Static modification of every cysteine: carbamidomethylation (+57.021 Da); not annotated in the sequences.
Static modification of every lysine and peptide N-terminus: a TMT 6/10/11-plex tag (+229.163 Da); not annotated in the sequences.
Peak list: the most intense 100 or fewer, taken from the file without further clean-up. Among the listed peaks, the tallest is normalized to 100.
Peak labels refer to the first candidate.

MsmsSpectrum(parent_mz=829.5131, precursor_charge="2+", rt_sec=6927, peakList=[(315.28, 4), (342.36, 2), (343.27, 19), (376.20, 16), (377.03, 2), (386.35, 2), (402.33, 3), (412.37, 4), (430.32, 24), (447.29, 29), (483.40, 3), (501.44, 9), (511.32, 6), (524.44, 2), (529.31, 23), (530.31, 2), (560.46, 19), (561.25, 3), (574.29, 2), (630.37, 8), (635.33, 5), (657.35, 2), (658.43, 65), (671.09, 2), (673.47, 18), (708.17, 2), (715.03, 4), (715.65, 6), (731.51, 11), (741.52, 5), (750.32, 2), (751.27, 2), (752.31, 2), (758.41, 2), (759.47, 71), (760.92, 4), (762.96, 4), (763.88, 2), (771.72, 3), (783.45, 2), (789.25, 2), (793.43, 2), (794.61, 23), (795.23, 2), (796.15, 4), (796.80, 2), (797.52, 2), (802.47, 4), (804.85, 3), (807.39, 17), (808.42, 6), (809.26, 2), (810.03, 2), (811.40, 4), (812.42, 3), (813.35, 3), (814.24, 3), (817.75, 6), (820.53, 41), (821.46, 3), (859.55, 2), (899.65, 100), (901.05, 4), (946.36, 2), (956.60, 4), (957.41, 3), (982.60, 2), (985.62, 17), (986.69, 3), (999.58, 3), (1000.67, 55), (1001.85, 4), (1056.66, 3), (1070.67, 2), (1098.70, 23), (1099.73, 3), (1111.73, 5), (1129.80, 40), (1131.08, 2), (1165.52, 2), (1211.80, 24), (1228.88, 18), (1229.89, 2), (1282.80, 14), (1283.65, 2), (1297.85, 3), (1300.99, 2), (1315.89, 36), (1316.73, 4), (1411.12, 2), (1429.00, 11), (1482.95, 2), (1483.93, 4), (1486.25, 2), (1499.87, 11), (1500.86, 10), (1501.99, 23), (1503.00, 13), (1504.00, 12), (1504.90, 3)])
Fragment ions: 315.28 a1 | 343.27 b1 | 376.20 y1 | 377.03 y1 isotope | 402.33 a2 | 412.37 b2-H2O | 430.32 b2 | 447.29 y2 | 501.44 a3 | 511.32 b3-H2O | 529.31 b3 | 530.31 b3 isotope | 560.46 y3 | 630.37 a4 | 658.43 b4 | 673.47 y4 | 731.51 a5 | 741.52 b5-H2O | 759.47 b5 | 820.53 prec-H2O²⁺ | 899.65 y6 | 982.60 y7-H2O | 985.62 b7 | 986.69 b7 isotope | 1000.67 y7 | 1001.85 y7 isotope | 1098.70 b8 | 1099.73 b8 isotope | 1111.73 y8-H2O | 1129.80 y8 | 1211.80 b9 | 1228.88 y9 | 1229.89 y9 isotope | 1282.80 b10 | 1283.65 b10 isotope | 1297.85 y10-H2O | 1315.89 y10 | 1316.73 y10 isotope
Match: LSVETPEIIAK
Estimated confidence: high, 99%
Mods: only the fixed ones
Formula: C70[13C]8H134N14[15N]2O22
Calculated mass: 1657.0068 Da
Explained intensity: 72%
Source protein: CoA-binding domain protein (PAPYR_3934, A0ABQ8UM43)
Taxon: Paratrimastix pyriformis

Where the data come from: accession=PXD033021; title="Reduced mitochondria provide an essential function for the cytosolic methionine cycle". Taxonomy: Paratrimastix pyriformis. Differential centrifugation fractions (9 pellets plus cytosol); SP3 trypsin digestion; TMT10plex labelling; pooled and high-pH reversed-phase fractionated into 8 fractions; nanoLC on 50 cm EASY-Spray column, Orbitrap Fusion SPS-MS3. Recorded for this sample: material: cells; tmt channels: differential centrifugation subcellular fractions (LOPIT). The enzyme used for digestion was trypsin. The mass spectrometer used was Orbitrap Fusion, with CID as the fragmentation method. Low-resolution MS/MS; allow 0.5 m/z on fragment masses.